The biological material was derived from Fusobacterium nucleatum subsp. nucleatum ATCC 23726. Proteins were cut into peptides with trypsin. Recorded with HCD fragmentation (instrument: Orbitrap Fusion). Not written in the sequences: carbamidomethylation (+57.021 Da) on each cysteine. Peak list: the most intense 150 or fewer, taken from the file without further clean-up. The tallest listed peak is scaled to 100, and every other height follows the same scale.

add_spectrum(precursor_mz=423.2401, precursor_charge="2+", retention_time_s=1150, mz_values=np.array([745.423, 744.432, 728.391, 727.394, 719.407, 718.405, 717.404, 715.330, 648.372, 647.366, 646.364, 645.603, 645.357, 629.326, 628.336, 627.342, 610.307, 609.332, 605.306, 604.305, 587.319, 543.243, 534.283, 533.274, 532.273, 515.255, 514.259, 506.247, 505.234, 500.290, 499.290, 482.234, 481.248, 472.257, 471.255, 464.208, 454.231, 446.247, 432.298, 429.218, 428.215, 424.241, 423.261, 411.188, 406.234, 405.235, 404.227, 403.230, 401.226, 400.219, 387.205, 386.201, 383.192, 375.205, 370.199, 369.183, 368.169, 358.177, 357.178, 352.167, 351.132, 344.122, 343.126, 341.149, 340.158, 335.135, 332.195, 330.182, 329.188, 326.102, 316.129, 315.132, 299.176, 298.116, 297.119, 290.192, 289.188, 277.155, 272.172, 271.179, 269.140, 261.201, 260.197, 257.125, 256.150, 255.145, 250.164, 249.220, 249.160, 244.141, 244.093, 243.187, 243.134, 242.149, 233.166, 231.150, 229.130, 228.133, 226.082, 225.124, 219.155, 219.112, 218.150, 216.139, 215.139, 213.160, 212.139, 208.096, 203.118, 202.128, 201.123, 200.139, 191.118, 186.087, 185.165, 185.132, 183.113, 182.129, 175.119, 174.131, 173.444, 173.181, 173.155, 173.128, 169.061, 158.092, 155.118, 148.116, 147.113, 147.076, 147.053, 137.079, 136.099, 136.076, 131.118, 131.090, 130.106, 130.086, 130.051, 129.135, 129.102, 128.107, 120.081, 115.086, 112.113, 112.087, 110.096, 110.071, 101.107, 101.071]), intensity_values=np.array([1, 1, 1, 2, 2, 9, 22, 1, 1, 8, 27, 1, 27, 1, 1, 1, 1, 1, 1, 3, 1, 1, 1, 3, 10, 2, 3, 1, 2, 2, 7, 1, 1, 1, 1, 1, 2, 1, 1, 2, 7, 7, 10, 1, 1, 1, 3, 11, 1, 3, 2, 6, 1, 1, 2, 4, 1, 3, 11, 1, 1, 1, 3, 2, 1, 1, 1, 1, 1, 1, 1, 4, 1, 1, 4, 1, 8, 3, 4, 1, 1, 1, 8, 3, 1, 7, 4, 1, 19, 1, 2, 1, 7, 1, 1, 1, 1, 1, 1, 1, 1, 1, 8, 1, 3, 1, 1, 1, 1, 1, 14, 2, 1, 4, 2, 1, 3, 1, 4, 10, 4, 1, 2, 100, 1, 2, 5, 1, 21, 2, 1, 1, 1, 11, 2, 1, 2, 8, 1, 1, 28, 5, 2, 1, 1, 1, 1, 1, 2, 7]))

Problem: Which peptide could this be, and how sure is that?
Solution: TVLENAAK (99%)

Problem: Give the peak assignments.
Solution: imm(K) (101.107); y(1)-H2O (129.102); y(1)-NH3 (130.086); y(1)-NH3 13C (131.090); y(1) (147.113); y(1) 13C (148.116); internal NA-CO (158.092); a(2) (173.128); b(2)-H2O (183.113); internal VL-CO (185.165); internal NA (186.087); y(2)-H2O (200.139); b(2) (201.123); b(2) 13C (202.128); internal VL (213.160); internal LE-CO (215.139); y(2) (218.150); y(2) 13C (219.155); internal LE-H2O (225.124); internal EN-H2O (226.082); internal LE (243.134); internal EN (244.093); internal NAA (257.125); y(3) (289.188); y(3) 13C (290.192); internal ENA-H2O (297.119); internal ENA (315.132); internal LEN (357.178); y(4)-NH3 (386.201); y(4)-NH3 13C (387.205); y(4) (403.230); internal LENA (428.215); internal LENA 13C (429.218); y(5)-H2O (514.259); y(5) (532.273); y(5) 13C (533.274); y(6)-H2O (627.342); b(6) (628.336); y(6) (645.357); y(7)-NH3 (727.394); y(7)-NH3 13C (728.391); y(7) (744.432)

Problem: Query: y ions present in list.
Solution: y1, y2, y3, y4, y5, y6 and y7.

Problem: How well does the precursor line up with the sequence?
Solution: The computed m/z is 423.2400; the error is therefore +0.3 ppm.